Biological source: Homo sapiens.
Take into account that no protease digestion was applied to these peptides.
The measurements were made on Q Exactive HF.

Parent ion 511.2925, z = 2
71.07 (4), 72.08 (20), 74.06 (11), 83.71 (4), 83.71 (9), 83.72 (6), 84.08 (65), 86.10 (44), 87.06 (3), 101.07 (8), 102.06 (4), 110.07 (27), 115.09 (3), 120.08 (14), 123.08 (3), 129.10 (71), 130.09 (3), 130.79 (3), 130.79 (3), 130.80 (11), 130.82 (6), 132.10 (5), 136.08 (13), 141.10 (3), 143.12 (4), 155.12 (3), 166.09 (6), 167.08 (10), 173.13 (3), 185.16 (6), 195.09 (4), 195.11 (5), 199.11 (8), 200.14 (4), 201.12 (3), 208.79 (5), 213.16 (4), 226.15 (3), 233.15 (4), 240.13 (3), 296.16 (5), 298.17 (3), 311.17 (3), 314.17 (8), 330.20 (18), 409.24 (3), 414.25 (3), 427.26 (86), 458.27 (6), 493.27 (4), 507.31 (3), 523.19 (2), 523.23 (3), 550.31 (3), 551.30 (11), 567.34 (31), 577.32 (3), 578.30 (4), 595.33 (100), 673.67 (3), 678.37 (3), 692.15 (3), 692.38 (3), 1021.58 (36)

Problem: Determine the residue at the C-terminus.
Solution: Leucine or isoleucine, L/I.

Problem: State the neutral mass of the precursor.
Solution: Neutral mass = 2 × (m/z − 1.00728) = 1020.570 Da.

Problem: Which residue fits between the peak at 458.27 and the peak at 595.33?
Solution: Difference 137.06, in line with histidine (H) (residue mass 137.06).

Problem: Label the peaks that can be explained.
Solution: y1 +I 132.10; y2 +T 233.15; y3 +P 330.20; y4 +P 427.26; b4 458.27; b5 +H 595.33; b5++ 298.17; b6 +P 692.38; y4-H2O 409.24; b5-H2O 577.32; b5-NH3 578.30; a5 567.34; precursor 1021.58; internal SL-CO 173.13; internal PP 195.11; internal PT 199.11; internal SL 201.12; internal PPT 296.16; imm T 74.06; imm L/I 86.10; imm H 110.07

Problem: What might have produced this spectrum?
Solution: {"RSLTHPPTI": "almost certain, 99%"}

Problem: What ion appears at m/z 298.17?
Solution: m/z 298.17, ion b5++, the first 5 residues (RSLTH), charge 2+.

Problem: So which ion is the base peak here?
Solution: m/z 595.33 is due to b5, that is, the first 5 residues (RSLTH), charge 1+.